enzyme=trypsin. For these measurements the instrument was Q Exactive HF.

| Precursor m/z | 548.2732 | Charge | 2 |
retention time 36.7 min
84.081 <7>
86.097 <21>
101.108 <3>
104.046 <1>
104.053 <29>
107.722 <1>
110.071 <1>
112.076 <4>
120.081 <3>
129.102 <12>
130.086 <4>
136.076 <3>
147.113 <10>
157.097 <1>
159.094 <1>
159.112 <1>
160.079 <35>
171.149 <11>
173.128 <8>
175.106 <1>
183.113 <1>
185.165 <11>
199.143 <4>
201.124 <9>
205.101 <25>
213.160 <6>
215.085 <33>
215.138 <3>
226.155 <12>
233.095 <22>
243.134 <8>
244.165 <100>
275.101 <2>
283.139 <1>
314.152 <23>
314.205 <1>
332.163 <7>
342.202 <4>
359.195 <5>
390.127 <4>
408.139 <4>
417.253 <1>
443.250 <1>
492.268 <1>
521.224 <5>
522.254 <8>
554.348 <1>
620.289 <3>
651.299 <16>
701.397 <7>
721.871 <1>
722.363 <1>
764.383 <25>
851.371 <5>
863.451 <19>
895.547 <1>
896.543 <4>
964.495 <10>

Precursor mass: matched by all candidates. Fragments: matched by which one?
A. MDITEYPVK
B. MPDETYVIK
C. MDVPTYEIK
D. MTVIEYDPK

Answer: D (MTVIEYDPK).

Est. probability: 0.99
Peak identities:
| m/z | ion |
|---|---|
| 84.081 | immonium K-NH3 |
| 86.097 | immonium L/I |
| 101.108 | immonium K |
| 104.053 | immonium M |
| 129.102 | y1-H2O |
| 130.086 | y1-NH3 |
| 136.076 | immonium Y |
| 147.113 | y1 |
| 173.128 | internal TV-CO |
| 183.113 | internal TV-H2O |
| 185.165 | internal VI-CO |
| 201.124 | internal TV |
| 205.101 | a2 |
| 213.160 | internal VI |
| 215.085 | b2-H2O |
| 215.138 | internal IE-CO |
| 226.155 | y2-H2O |
| 233.095 | b2 |
| 243.134 | internal IE |
| 244.165 | y2 |
| 314.152 | b3-H2O |
| 314.205 | internal TVI |
| 332.163 | b3 |
| 342.202 | internal VIE |
| 359.195 | y3 |
| 390.127 | internal EYD-H2O |
| 408.139 | internal EYD |
| 443.250 | internal TVIE |
| 521.224 | internal IEYD |
| 522.254 | y4 |
| 651.299 | y5 |
| 764.383 | y6 |
| 863.451 | y7 |
| 964.495 | y8 |